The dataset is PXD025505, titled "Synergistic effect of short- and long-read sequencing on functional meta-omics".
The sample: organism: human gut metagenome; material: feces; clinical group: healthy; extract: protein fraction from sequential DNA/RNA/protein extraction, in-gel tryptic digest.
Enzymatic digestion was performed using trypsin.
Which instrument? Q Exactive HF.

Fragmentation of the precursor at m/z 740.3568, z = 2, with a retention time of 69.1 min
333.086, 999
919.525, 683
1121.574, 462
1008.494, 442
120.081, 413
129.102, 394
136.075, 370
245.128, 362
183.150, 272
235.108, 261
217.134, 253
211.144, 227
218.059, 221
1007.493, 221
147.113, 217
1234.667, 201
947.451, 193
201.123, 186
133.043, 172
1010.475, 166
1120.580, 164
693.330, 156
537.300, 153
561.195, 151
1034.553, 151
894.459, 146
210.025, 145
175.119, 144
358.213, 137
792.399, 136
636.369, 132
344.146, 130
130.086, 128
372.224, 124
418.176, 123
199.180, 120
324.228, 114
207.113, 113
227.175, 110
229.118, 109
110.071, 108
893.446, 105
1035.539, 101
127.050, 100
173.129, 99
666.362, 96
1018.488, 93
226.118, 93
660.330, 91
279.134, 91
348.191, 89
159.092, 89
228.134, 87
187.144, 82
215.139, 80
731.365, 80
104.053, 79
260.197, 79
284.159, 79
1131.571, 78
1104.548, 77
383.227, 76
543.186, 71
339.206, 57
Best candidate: C[+57.0215]GDLDPSVVNYLK
Certainty: 60%
Next best: C[+57.0215]GDIDPSVVNYLK (30%)
I/L variants: identical fragment masses.
Precursor neutral mass: 1478.699 Da
Marked peaks under the best match:
147.113  y1
260.197  y2
537.300  y4
636.369  y5
919.525  y8
1034.553  y9
218.059  b2
333.086  b3
561.195  b5
129.102  y1-H2O
130.086  y1-NH3
543.186  b5-H2O
133.043  a1
284.159  internal PSV
344.146  internal DLD
383.227  internal PSVV
660.330  internal PSVVNY
136.075  immonium Y